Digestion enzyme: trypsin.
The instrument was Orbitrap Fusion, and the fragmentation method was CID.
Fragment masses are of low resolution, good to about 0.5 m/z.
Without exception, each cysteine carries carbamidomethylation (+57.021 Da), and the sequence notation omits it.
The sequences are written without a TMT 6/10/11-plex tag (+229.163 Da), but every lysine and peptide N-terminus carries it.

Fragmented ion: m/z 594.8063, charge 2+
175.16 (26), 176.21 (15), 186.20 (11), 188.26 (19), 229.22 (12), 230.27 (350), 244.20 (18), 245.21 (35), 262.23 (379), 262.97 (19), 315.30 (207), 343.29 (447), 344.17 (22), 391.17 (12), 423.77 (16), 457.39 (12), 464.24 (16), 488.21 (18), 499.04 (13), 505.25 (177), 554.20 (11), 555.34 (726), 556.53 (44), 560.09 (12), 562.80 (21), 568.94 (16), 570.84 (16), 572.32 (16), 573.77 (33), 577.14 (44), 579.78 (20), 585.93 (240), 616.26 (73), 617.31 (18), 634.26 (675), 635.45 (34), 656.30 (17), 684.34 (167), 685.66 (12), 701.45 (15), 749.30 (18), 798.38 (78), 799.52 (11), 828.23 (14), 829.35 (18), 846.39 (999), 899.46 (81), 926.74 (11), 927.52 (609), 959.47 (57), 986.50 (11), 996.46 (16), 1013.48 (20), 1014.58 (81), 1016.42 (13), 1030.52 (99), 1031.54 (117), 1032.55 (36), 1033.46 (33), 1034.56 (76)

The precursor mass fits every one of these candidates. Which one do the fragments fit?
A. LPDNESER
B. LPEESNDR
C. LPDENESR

C, sequence LPDENESR.

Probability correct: 99%
Assignments:
- 175.16: y1
- 262.23: y2
- 505.25: y4
- 634.26: y5
- 846.39: y7
- 343.29: b1
- 555.34: b3
- 684.34: b4
- 798.38: b5
- 927.52: b6
- 1014.58: b7
- 245.21: y2-NH3
- 616.26: y5-H2O
- 315.30: a1
- 899.46: a6
- 585.93: precursor-H2O 2+
- 556.53: b3 M+1
- 635.45: y5 M+1
- 799.52: b5 M+1